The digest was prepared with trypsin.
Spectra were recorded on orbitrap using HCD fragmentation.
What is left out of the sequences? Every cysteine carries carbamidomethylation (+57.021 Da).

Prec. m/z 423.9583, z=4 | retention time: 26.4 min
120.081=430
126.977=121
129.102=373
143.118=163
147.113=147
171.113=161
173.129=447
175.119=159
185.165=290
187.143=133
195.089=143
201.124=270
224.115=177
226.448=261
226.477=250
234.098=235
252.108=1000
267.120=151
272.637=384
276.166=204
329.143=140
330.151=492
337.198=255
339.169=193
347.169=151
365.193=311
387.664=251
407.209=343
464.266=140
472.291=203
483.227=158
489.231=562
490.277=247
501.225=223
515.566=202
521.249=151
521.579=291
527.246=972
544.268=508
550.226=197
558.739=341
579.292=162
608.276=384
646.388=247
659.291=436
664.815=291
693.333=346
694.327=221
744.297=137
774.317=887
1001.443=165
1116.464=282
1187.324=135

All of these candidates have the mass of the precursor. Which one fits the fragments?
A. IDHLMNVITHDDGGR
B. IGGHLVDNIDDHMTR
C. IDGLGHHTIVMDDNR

B, peptide IGGHLVDNIDDHMTR.

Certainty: 99%
Marked peaks:
252.108	int. GGH
527.246	y14³⁺
774.317	y6
489.231	y12³⁺
544.268	y4
330.151	y5²⁺
659.291	y5
272.637	y4²⁺
608.276	y10²⁺
407.209	y3
558.739	y9²⁺
365.193	b4
664.815	y11²⁺
1116.464	y9
337.198	a4
387.664	y6²⁺
501.225	y8²⁺
276.166	y2
550.226	y9-NH3²⁺
1001.443	y8
143.118	a2
171.113	b2
175.119	y1
195.089	int. GH
329.143	int. VDN